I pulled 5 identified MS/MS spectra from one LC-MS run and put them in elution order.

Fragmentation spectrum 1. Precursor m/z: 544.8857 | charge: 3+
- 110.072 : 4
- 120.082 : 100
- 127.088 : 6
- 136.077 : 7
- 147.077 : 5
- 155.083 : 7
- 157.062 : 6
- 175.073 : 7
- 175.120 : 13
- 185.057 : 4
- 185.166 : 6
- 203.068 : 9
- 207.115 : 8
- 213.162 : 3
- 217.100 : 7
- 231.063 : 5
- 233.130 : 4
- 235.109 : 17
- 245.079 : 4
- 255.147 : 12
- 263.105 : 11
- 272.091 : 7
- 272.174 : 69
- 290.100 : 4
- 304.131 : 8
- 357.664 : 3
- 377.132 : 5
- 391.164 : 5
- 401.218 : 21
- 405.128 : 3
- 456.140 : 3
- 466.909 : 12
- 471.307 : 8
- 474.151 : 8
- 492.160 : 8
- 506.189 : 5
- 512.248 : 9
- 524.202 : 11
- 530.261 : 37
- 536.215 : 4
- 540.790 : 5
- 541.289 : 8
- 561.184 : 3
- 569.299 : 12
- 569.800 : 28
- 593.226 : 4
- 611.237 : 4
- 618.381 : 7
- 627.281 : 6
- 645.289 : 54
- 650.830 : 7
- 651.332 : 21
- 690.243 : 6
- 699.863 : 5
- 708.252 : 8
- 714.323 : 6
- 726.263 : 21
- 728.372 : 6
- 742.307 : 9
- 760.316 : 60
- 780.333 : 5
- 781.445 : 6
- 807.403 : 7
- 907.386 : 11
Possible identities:
  FSSSDSDFDDEEPR - 0.99
What each peak is: 120.082 -> F immonium; 147.077 -> int(SS-CO); 157.062 -> int(SS-H2O); 175.073 -> int(SS); 175.120 -> y1; 185.057 -> int(SD-H2O); 203.068 -> int(SD); 207.115 -> a2; 217.100 -> b2-H2O; 231.063 -> int(DD); 235.109 -> b2; 245.079 -> int(DE); 255.147 -> y2-NH3; 263.105 -> int(DF); 272.091 -> int(SSD-H2O); 272.174 -> y2; 290.100 -> int(SSD); 304.131 -> b3-H2O; 377.132 -> int(SSSD); 391.164 -> b4-H2O; 401.218 -> y3; 405.128 -> int(SDSD); 506.189 -> b5-H2O; 512.248 -> y4-H2O; 524.202 -> b5; 530.261 -> y4; 593.226 -> b6-H2O; 611.237 -> b6; 627.281 -> y5-H2O; 645.289 -> y5; 708.252 -> b7-H2O; 726.263 -> b7; 742.307 -> y6-H2O; 760.316 -> y6; 907.386 -> y7

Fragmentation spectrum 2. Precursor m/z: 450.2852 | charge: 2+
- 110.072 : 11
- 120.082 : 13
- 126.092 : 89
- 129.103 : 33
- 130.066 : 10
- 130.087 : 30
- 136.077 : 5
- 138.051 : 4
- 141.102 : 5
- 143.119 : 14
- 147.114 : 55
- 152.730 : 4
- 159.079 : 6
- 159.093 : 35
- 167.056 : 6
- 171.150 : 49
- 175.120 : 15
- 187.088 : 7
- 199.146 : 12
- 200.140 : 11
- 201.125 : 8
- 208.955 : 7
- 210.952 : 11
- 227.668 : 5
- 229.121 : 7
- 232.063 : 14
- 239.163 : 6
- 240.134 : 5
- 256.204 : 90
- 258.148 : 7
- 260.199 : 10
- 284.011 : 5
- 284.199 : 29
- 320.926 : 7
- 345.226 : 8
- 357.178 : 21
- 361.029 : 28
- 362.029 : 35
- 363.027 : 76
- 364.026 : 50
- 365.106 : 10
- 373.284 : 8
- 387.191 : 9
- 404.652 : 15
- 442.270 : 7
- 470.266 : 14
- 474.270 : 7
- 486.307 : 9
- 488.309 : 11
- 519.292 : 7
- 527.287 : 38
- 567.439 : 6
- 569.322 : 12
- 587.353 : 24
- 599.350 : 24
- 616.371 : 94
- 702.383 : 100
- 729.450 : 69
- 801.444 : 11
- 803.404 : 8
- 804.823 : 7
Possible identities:
  [Acetyl]-KLQDLIK - 0.85
  AVLQDIIK - 0.10
The evidence is split between these peptides.
What each peak is for the leading candidate: 129.103 -> y1-H2O; 130.087 -> y1-NH3; 143.119 -> a1; 147.114 -> y1; 256.204 -> a2; 260.199 -> y2; 284.199 -> b2; 357.178 -> int(LQD); 373.284 -> y3; 470.266 -> int(LQDL); 488.309 -> y4; 527.287 -> b4; 599.350 -> y5-NH3; 616.371 -> y5; 729.450 -> y6

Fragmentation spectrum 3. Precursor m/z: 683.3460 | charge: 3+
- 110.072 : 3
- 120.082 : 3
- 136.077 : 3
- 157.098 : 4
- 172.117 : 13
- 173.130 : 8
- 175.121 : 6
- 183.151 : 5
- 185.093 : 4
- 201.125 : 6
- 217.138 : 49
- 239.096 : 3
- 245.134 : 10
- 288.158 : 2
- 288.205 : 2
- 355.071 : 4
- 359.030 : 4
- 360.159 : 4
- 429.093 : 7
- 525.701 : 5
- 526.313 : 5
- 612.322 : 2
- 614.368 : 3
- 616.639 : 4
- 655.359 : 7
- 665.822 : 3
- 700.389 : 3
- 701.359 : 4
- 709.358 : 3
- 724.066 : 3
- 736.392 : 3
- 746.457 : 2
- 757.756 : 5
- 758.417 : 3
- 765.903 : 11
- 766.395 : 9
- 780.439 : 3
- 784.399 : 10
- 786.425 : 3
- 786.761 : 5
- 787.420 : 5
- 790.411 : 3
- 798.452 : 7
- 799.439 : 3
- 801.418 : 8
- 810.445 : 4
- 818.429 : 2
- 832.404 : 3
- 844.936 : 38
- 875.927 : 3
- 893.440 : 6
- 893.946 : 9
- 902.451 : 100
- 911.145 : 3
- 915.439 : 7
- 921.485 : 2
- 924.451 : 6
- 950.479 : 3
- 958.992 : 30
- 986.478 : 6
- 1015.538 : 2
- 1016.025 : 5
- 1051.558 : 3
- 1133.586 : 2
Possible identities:
  MLDSALRFQAMEETHLR - 0.99
What each peak is: 110.072 -> H immonium; 120.082 -> F immonium; 175.121 -> y1; 217.138 -> a2; 245.134 -> b2; 288.205 -> y2; 360.159 -> b3; 526.313 -> y4; 655.359 -> y5; 709.358 -> y11^2; 765.903 -> y12^2; 766.395 -> y6-H2O; 784.399 -> y6; 787.420 -> b7; 801.418 -> y13^2; 844.936 -> y14^2; 893.440 -> y15-H2O^2; 893.946 -> y15-H2O^2 iso1; 902.451 -> y15^2; 915.439 -> y7; 950.479 -> y16-NH3^2; 958.992 -> y16^2; 986.478 -> y8; 1133.586 -> b10

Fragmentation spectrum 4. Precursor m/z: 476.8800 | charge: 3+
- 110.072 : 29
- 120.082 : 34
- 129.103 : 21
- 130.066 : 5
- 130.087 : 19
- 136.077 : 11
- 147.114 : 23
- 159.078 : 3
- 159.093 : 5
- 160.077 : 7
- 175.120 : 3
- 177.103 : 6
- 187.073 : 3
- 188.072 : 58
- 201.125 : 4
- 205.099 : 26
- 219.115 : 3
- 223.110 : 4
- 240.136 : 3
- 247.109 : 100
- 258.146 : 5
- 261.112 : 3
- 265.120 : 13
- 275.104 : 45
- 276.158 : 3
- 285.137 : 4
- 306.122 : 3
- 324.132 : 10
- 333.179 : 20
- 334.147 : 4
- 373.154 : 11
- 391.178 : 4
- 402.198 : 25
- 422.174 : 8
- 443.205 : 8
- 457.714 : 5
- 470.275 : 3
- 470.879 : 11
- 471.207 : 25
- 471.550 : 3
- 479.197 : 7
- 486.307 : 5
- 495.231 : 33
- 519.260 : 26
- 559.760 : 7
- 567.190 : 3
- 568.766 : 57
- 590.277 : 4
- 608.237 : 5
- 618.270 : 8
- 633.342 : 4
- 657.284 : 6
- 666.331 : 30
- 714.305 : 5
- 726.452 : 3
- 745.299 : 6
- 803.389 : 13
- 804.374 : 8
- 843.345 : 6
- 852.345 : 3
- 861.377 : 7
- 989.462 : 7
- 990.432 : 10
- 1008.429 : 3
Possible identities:
  [Acetyl]-SYFGEHFWGEK - 0.90
What each peak is: 110.072 -> H immonium; 120.082 -> F immonium; 129.103 -> y1-H2O; 130.087 -> y1-NH3; 136.077 -> Y immonium; 147.114 -> y1; 159.078 -> int(GE-CO); 159.093 -> W immonium; 177.103 -> int(FG-CO); 187.073 -> int(GE); 205.099 -> int(FG); 258.146 -> y2-H2O; 265.120 -> a2; 275.104 -> b2-H2O; 276.158 -> y2; 285.137 -> int(HF); 306.122 -> int(GEH-H2O); 324.132 -> int(GEH); 333.179 -> y3; 373.154 -> b6-H2O^2; 391.178 -> int(FWG); 402.198 -> y6^2; 422.174 -> b3-H2O; 457.714 -> y7-H2O^2; 470.879 -> precursor-H2O^3; 471.207 -> precursor-NH3^3; 479.197 -> b4-H2O; 495.231 -> y8^2; 519.260 -> y4; 559.760 -> y9-H2O^2; 568.766 -> y9^2; 608.237 -> b5-H2O; 666.331 -> y5; 745.299 -> b6-H2O; 803.389 -> y6; 989.462 -> y8

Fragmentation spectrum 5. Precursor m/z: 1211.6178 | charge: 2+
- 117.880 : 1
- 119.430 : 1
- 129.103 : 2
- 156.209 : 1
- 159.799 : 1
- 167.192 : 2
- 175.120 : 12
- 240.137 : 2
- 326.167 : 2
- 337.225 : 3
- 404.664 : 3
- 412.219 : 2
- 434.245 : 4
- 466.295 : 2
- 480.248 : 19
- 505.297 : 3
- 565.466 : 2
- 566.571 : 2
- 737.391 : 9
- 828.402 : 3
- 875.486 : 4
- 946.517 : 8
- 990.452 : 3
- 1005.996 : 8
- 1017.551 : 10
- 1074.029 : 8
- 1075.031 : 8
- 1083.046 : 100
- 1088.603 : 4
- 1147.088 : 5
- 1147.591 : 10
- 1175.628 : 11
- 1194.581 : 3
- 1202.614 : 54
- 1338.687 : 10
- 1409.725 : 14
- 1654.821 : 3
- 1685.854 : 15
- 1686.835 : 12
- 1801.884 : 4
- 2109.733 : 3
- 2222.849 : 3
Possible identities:
  EKPGPLDFEAYSAAALQEAMKR - 0.99
What each peak is: 175.120 -> y1; 240.137 -> b2-H2O; 412.219 -> b4; 480.248 -> int(PGPLD); 505.297 -> y4; 737.391 -> b7; 875.486 -> y7; 946.517 -> y8; 1005.996 -> y18^2; 1017.551 -> y9; 1074.029 -> y20-H2O^2; 1083.046 -> y20^2; 1088.603 -> y10; 1147.088 -> y21^2; 1147.591 -> y21^2 iso1; 1175.628 -> y11; 1202.614 -> precursor-H2O^2; 1338.687 -> y12; 1409.725 -> y13; 1685.854 -> y15

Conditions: Biological source: Homo sapiens. Digestion enzyme: trypsin. Precursor fragmentation: HCD.